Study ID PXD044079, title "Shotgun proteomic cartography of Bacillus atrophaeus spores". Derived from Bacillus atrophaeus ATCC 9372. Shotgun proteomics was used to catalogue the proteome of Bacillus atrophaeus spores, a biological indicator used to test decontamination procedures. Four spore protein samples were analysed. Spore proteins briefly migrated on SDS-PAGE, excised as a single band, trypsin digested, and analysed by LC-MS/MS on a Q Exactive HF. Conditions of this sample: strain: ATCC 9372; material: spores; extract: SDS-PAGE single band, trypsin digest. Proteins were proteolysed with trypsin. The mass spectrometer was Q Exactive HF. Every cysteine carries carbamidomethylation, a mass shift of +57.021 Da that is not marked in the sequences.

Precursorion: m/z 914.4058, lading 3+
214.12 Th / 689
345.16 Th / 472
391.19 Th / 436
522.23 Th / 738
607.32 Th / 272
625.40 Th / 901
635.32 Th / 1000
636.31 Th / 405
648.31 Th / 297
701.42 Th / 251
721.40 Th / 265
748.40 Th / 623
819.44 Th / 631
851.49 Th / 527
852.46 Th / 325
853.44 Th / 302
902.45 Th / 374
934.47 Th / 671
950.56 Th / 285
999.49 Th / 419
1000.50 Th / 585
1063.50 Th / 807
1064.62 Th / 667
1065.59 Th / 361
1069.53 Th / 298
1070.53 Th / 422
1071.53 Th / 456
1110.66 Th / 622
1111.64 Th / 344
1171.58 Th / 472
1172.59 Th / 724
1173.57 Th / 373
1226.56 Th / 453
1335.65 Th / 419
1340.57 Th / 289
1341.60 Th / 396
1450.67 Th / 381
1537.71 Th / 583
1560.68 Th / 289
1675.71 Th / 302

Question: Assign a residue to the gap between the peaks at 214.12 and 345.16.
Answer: Observed 131.04, residue mass 131.04, matched to methionine (M).

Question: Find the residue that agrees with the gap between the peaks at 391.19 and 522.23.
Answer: The gap is 131.04, which matches methionine (M), residue mass 131.04.

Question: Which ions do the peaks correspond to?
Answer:
* 635.32 = y5+
* 1063.50 = y9+
* 522.23 = y4+
* 214.12 = b2+
* 934.47 = y8+
* 819.44 = y7+
* 748.40 = y6+
* 345.16 = b3+
* 1226.56 = y10+
* 391.19 = y3+
* 1675.71 = y14+
* 648.31 = b6+
* 1560.68 = y13+

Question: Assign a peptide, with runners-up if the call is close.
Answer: NVMVGFMTWDGYNYEDAIIMSER (99%)